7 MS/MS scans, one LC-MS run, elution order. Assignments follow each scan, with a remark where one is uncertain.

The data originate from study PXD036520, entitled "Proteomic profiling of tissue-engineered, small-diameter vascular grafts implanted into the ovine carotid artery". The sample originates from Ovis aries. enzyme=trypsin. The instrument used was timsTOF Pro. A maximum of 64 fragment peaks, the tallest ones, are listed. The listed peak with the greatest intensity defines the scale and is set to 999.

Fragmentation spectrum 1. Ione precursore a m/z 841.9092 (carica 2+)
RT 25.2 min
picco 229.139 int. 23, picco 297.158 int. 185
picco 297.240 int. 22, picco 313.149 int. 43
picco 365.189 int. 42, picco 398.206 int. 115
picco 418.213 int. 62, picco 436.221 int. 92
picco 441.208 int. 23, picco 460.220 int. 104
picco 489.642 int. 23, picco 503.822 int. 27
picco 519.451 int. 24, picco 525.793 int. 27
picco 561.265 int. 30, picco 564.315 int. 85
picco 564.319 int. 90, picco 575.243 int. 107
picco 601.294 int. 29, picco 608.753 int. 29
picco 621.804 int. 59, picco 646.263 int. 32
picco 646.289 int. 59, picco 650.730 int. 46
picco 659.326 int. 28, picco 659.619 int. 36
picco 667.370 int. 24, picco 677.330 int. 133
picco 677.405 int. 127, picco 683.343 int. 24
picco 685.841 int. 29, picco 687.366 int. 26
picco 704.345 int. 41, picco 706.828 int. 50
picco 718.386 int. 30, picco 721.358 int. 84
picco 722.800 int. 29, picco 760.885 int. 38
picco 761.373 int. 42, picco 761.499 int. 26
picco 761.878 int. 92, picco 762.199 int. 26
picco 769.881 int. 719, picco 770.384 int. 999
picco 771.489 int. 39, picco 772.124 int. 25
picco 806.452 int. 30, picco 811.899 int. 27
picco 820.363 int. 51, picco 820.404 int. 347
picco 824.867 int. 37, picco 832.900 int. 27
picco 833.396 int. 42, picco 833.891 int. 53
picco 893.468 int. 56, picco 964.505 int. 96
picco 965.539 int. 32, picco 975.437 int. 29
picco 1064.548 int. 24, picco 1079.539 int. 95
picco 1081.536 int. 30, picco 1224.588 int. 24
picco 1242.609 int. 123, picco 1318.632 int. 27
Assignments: y_3 +SMK 365.189, y_4 +A 436.221, y_5 +K 564.319, y_6 +L 677.405, y_7 +E 806.452, y_8 +S 893.468, y_9 +A 964.505, y_10 +D 1079.539, y_11 +Y 1242.609, y_11(2+) 621.804, y_12(2+) +Q 685.841, y_13(2+) +A 721.358, y_14(2+) +P 769.881, b_3 +(carb)-TPA 313.149, b_4 +Q 441.208, b_12 1318.632, y_4-H2O 418.213, y_11-H2O 1224.588, y_12-NH3(2+) 677.330, y_14-H2O(2+) 760.885, y_14-NH3(2+) 761.373, p-H2O(2+) 832.900, p-NH3(2+) 833.396, int PAQ 297.158, int PAQY 460.220, int PAQYD 575.243, y_14(2+) iso1 770.384, p-NH3(2+) iso1 833.891
Proposed peptide: (carb)-TPAQYDASELKASMK
Chance of being right: 90%
Precursor error: +3.4 ppm; Bond coverage: 12 of 14; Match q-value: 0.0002; Precursor neutral mass: 1681.804 Da

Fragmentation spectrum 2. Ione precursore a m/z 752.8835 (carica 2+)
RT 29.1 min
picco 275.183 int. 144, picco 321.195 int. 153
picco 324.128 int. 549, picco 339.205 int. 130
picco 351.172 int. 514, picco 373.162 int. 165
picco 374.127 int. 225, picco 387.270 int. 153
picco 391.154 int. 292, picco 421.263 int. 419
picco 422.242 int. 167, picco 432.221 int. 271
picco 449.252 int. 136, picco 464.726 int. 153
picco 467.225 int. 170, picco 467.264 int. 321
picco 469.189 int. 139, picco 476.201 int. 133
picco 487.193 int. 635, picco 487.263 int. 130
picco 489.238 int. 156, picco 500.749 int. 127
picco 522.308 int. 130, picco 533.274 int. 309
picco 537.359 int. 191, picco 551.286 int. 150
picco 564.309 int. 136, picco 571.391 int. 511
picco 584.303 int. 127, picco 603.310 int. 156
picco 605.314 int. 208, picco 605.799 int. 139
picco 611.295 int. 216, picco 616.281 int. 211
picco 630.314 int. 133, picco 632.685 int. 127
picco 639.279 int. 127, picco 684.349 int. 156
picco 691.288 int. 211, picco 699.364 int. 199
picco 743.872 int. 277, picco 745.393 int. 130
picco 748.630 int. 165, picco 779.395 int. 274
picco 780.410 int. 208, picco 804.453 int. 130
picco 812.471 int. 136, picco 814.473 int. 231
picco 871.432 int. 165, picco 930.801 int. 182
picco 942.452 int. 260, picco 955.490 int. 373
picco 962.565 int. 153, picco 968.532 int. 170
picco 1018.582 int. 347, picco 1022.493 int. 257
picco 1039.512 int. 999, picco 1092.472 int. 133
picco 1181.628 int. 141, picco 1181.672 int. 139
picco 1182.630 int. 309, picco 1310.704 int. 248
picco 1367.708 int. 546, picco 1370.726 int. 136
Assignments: y_3 +IVR 387.270, y_5 +AL 571.391, y_7 +QN(deam) 814.473, y_9 +GF 1018.582, y_10 +Y 1181.628, y_12 +GE 1367.708, y_12(2+) 684.349, b_3 +HGE 324.128, b_4 +Y 487.193, b_6 +GF 691.288, b_11(2+) 616.281, b_4-H2O 469.189, p-H2O(2+) 743.872
Proposed peptide: HGEYGFQN(deam)ALIVR
Chance of being right: 95%
Alternative assignments: HGEYGFQ(deam)NALIVR [5%]
The peaks do not settle the modification site.
Precursor error: +3.6 ppm; Bond coverage: 7 of 12; Precursor neutral mass: 1503.752 Da

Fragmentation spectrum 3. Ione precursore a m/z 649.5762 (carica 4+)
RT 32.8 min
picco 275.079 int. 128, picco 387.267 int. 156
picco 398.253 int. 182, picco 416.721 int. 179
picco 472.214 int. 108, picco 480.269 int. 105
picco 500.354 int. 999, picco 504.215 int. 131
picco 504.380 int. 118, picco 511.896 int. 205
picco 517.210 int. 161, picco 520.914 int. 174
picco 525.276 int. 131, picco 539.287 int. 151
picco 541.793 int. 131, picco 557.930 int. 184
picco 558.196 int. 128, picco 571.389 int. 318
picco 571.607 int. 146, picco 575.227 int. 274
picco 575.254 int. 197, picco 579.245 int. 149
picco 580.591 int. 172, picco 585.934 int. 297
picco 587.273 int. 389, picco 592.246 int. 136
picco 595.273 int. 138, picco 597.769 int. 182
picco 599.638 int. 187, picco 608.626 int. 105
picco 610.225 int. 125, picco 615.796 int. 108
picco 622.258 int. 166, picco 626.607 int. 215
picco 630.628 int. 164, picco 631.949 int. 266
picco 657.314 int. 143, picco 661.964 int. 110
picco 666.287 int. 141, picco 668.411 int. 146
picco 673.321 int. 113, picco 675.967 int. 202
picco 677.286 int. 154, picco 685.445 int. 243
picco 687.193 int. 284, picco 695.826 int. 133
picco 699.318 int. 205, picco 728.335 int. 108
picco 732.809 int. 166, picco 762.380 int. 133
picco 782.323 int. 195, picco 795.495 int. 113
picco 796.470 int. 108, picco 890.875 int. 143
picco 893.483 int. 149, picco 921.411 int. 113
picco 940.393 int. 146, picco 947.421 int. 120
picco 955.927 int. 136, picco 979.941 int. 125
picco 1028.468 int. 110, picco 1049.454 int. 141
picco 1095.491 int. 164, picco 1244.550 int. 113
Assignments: y_3 +IVR 387.267, y_4 +L 500.354, y_5 +A 571.389, y_6 +N 685.445, b_4 575.227, b_15(2+) 955.927, b_17(3+) +NA 699.318, y_6-NH3 668.411, y_7-NH3 796.470, b_4-NH3 558.196, b_15-NH3(2+) 947.421, int NC(cam)EL 517.210
Proposed peptide: (carb)-KNC(cam)ELFEKHGEYGFQNALIVR
Chance of being right: 15%
Alternative assignments: K(carb)NC(cam)ELFEKHGEYGFQNALIVR [10%]; KNC(cam)ELFEK(carb)HGEYGFQNALIVR [5%]; anything else [70%]
The peaks do not settle the modification site.
Precursor neutral mass: 2594.276 Da

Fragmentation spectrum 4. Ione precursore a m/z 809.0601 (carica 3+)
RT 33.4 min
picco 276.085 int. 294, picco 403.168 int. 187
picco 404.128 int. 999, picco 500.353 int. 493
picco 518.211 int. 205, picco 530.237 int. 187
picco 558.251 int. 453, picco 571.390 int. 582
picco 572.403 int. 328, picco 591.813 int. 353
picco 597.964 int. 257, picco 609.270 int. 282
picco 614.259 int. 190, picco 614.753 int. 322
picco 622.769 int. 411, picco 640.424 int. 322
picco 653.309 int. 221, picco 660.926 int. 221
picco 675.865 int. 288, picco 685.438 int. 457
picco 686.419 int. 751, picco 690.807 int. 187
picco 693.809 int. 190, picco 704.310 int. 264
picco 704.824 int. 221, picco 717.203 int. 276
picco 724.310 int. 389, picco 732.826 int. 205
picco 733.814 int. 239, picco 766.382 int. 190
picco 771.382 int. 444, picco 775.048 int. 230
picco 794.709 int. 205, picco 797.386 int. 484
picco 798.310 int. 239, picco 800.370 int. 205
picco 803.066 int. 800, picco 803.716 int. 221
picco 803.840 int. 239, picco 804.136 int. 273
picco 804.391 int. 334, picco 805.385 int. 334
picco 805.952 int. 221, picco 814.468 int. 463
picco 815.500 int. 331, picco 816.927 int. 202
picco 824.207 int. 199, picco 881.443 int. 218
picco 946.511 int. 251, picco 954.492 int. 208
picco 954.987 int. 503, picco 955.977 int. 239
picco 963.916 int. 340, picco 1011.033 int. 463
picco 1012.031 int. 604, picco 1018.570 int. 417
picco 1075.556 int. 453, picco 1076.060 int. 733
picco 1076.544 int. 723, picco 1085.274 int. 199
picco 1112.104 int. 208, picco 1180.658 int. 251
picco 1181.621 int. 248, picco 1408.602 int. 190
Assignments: y_4 500.353, y_5 +A 571.390, y_6 +N(deam) 686.419, y_7 +Q 814.468, y_9 +GF 1018.570, y_10 +Y 1181.621, y_14(2+) 816.927, y_15(2+) +E 881.443, y_16(2+) +F 954.987, y_18(2+) +EL 1076.060, b_3 +NC(cam)E 404.128, b_9(2+) 558.251, b_10(2+) +E 622.769, b_11(2+) +Y 704.310, b_12(2+) +G 732.826, b_10-NH3(2+) 614.259, b_12-NH3(2+) 724.310, p-H2O(3+) 803.066
Proposed peptide: NC(cam)ELFEKHGEYGFQN(deam)ALIVR
Chance of being right: 75%
Alternative assignments: NC(cam)ELFEKHGEYGFQ(deam)NALIVR [25%]
The peaks do not settle the modification site.
Precursor neutral mass: 2424.158 Da

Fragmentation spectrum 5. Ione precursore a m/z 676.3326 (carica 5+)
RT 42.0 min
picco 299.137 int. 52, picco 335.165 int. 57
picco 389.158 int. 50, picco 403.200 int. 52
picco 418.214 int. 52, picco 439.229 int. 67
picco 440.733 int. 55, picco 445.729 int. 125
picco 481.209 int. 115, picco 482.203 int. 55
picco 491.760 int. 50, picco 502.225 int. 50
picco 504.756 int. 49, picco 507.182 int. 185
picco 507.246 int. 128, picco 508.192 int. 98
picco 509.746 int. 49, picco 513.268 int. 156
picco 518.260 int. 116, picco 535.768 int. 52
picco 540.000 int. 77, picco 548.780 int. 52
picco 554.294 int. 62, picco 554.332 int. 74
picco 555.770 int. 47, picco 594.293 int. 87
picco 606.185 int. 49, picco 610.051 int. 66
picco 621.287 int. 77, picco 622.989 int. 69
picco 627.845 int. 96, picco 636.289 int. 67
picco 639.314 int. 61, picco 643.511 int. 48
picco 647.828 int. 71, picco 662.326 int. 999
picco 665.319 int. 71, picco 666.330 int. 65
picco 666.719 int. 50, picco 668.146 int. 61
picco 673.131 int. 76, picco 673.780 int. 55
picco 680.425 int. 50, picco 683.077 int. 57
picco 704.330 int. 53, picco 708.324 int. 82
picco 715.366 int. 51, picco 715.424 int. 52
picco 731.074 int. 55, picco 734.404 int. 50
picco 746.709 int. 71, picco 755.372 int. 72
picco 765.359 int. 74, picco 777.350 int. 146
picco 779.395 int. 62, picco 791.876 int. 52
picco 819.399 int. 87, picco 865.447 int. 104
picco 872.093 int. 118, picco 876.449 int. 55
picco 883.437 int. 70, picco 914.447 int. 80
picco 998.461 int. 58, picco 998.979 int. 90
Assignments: none
Proposed peptide: unidentified
Precursor neutral mass: 3376.627 Da

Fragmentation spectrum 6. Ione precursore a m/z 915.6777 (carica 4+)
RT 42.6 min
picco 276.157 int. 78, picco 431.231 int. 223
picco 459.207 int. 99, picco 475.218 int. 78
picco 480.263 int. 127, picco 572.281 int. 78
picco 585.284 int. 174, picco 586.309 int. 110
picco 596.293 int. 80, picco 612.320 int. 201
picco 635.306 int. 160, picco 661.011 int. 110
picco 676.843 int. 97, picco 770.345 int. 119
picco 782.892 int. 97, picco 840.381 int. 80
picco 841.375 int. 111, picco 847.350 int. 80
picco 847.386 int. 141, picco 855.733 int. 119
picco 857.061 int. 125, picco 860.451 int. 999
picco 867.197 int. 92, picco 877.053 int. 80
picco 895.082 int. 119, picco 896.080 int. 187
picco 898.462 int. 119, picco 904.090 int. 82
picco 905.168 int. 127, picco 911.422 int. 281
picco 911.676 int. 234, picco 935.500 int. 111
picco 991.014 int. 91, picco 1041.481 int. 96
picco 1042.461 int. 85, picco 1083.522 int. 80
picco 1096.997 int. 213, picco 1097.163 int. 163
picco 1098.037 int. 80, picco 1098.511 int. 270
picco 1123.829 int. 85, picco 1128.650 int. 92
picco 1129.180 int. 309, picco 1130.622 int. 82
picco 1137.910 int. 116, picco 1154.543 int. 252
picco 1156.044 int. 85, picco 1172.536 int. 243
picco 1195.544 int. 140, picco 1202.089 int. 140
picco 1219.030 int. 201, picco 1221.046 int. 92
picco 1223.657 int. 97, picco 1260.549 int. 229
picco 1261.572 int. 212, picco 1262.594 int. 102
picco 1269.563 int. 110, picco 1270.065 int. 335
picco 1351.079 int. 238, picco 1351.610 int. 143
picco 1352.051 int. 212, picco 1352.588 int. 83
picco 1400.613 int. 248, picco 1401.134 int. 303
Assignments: none
Proposed peptide: unassigned
Precursor neutral mass: 3658.682 Da

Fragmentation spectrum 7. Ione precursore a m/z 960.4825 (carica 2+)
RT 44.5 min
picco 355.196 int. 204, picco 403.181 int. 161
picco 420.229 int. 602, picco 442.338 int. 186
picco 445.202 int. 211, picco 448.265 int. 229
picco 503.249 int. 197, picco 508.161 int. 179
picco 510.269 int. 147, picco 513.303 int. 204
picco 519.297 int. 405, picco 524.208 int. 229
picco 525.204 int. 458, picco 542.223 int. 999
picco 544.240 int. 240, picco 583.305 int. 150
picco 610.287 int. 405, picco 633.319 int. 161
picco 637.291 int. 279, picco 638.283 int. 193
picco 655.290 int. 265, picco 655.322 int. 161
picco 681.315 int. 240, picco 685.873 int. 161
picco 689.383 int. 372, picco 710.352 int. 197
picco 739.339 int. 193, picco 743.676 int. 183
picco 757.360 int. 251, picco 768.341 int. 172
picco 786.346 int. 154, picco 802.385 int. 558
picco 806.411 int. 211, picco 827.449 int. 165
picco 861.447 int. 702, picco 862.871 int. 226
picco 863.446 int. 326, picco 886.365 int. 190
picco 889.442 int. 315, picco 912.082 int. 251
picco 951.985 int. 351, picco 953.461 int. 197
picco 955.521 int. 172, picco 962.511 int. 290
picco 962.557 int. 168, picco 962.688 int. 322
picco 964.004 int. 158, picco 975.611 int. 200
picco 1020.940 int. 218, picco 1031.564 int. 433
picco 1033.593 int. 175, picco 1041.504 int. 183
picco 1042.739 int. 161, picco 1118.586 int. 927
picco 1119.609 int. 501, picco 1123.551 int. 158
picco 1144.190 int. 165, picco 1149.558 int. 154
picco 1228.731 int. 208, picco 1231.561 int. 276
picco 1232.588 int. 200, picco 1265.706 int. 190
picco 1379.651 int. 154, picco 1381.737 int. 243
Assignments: y_3 +LC(cam)K 420.229, y_4 +V 519.297, y_8 861.447, y_10 +AV 1031.564, y_11 +S 1118.586, b_5 542.223, b_7 +LF 802.385, b_12 1231.561, b_5-H2O 524.208, b_5-NH3 525.204, b_6-H2O 637.291, b_6-NH3 638.283, b_10-H2O 1041.504, p-NH3(2+) 951.985
Proposed peptide: PNTNDLFSAVGDGIVLC(cam)K
Chance of being right: 90%
Precursor error: +2.4 ppm; Bond coverage: 7 of 17; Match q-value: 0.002; Precursor neutral mass: 1918.950 Da; Cleavage: one end was not made by the enzyme